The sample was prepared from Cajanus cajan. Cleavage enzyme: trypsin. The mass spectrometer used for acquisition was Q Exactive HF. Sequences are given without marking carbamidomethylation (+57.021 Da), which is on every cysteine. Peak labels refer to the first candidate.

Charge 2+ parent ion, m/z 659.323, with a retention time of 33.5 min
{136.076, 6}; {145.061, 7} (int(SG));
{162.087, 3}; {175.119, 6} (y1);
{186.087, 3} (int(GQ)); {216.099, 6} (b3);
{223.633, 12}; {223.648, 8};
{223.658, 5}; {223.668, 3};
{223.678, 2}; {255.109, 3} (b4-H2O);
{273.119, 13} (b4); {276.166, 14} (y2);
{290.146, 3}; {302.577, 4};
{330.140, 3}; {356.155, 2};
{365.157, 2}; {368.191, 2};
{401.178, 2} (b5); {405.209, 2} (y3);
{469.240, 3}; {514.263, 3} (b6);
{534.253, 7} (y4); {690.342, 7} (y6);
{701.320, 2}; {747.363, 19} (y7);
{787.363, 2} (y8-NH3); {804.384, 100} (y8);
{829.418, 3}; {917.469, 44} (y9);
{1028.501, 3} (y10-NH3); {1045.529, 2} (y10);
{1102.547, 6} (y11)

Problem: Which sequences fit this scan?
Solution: GASGQLGGGVEETR (0.99)